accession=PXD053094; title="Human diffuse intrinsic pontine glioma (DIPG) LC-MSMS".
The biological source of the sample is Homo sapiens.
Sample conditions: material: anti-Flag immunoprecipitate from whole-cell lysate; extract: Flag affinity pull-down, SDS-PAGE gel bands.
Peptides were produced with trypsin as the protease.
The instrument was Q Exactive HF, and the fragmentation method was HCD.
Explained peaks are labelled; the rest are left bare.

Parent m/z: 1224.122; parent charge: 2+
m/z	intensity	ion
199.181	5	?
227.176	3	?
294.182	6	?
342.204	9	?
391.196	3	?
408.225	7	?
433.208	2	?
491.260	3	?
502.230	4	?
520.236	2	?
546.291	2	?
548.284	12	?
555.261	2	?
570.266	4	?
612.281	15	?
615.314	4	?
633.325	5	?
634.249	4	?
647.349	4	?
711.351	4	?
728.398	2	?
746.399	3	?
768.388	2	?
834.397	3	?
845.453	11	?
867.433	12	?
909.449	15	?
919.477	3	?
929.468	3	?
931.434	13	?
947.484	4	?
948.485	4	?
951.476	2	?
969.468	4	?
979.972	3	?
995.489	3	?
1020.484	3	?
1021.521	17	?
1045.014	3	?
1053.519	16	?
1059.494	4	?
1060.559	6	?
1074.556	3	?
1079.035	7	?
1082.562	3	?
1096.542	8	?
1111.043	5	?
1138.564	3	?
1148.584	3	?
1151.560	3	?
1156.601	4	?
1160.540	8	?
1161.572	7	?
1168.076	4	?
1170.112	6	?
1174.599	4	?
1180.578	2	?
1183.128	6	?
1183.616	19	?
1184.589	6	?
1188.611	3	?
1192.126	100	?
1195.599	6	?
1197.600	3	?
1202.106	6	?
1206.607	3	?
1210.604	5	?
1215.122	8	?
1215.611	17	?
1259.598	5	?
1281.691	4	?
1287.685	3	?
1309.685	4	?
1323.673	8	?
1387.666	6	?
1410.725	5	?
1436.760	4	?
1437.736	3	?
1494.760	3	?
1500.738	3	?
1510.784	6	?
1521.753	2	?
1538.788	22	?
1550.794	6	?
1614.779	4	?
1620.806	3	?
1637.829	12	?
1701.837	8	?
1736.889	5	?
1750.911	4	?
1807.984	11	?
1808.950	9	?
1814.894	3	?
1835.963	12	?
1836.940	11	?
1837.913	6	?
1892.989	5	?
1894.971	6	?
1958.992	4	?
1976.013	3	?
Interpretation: unidentified